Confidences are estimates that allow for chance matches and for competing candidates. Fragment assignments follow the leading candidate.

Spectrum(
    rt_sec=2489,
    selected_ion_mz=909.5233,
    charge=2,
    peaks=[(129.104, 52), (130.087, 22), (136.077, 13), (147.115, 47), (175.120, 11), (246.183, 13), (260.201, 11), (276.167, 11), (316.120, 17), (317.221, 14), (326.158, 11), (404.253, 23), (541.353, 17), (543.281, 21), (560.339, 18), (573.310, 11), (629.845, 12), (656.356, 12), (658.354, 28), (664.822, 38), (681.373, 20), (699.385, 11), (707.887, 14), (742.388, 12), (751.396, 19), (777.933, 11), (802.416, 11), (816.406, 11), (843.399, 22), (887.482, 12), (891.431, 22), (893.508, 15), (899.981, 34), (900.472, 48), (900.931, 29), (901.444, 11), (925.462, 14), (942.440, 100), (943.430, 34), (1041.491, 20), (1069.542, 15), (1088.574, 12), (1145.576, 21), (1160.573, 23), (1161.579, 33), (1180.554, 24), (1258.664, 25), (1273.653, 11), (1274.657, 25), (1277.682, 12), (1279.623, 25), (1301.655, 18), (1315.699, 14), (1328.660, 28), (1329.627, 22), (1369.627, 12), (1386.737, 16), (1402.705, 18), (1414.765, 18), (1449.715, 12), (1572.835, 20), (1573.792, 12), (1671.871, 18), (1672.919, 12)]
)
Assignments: 147.12 (y1+), 246.18 (y2+), 317.22 (y3+), 404.25 (y4+), 560.34 (y6+), 893.51 (y9+), 1277.68 (y13+), 541.35 (b5+), 1088.57 (b10+), 1145.58 (b11+), 573.31 (b11++), 1258.66 (b12+), 629.85 (b12++), 1315.70 (b13+), 658.35 (b13++), 1414.77 (b14+), 707.89 (b14++), 751.40 (b15++), 1572.84 (b16+), 129.10 (y1-H2O+), 130.09 (y1-NH3+), 699.39 (b14-NH3++), 742.39 (b15-H2O++), 136.08 (immonium Y)
Proposed sequence: LTGLRPGTEYGIGVSAVK - very high, 99%
Mass error: +15.0 ppm
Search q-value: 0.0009
Protein: Tenascin (TNC, P24821)
Species: Homo sapiens
Measured neutral mass: 1817.032 Da

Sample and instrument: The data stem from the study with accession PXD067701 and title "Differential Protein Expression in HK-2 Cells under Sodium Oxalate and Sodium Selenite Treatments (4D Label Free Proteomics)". Biological source: Homo sapiens. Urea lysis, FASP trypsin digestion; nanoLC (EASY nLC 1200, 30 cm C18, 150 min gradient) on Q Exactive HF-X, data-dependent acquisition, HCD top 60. Sample details: strain: HK-2; material: cells; treatment: sodium oxalate. Proteolysis: trypsin. Fragmentation technique: HCD.